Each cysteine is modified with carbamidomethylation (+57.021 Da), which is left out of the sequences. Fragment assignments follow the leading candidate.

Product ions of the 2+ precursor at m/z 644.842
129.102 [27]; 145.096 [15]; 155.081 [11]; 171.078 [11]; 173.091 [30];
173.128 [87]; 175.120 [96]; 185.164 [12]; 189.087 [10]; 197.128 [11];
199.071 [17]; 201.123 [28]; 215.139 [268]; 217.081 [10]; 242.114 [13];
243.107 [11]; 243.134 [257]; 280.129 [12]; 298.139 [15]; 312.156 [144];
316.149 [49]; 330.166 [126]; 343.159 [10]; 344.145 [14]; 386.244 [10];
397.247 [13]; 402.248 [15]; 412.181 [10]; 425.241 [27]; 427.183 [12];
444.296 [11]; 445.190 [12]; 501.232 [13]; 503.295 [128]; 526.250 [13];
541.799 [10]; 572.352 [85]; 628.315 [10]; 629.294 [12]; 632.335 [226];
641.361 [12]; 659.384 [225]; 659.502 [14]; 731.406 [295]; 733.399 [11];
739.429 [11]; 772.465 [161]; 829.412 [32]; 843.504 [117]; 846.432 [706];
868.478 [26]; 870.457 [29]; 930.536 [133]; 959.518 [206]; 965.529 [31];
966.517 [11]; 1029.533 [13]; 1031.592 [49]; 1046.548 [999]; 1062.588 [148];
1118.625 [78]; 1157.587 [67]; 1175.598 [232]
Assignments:
- 175.120: y1
- 402.248: y3
- 503.295: y4
- 632.335: y5
- 731.406: y6
- 846.432: y7
- 959.518: y8
- 1046.548: y9
- 1175.598: y10
- 243.134: b2
- 330.166: b3
- 829.412: y7-NH3
- 1029.533: y9-NH3
- 1157.587: y10-H2O
- 312.156: b3-H2O
- 425.241: b4-H2O
- 215.139: a2
- 173.128: internal SI-CO
- 189.087: internal ES-CO
- 199.071: internal ES-H2O
- 201.123: internal SI
- 217.081: internal ES
- 298.139: internal SID-H2O
- 316.149: internal SID
- 344.145: internal DVE
Top hit: IESIDVETQVR
Probability: 99%
Elemental formula: C54H93N15O21
Share of listed intensity explained: 74%
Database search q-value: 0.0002
Taxon: Trichoplusia ni
Residues whose order the peaks leave open: Q9-V10

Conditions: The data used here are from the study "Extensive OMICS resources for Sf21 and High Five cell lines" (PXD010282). Species listed for the study: Spodoptera frugiperda and Trichoplusia ni. Recorded for this sample: strain: High Five; material: cells; extract: tryptic peptides, high pH reversed-phase prefractionated; method: MaxQuant Andromeda peak list, HCD FTMS. The protease here was trypsin. Fragments with a clear isotope pattern were recalculated as singly charged ions.